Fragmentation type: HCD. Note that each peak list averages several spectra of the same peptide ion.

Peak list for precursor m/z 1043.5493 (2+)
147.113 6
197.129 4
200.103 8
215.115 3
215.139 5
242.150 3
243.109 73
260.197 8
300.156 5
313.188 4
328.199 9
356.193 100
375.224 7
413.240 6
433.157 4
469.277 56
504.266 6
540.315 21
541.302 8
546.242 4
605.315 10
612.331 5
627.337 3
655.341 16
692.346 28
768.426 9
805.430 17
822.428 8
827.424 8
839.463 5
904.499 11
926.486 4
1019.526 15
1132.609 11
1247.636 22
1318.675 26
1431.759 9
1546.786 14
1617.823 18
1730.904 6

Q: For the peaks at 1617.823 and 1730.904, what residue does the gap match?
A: A gap of 113.081 fits leucine or isoleucine (L/I), residue mass 113.084.

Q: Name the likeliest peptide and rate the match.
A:
#1 [+43.0058]-AQLLADLADLDVLSTEDLK (high, 99%)

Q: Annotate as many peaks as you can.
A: y1 (147.113), y2 (260.197), y3 (375.224), y4 (504.266), y5 (605.315), y6 (692.346), y7 (805.430), y8 (904.499), y9 (1019.526), y10 (1132.609), y11 (1247.636), y12 (1318.675), y13 (1431.759), y14 (1546.786), y15 (1617.823), y16 (1730.904), b2 (243.109), b3 (356.193), b4 (469.277), b5 (540.315), b6 (655.341), b7 (768.426), b8 (839.463), b8-NH3 (822.428), a2 (215.115), a3 (328.199), a6 (627.337), QL internal (242.150), LAD internal (300.156), LLAD internal (413.240), STED internal (433.157)

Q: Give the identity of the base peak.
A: The peak at m/z 356.193 belongs to b3, i.e. the first 3 residues (AQL), charge 1+.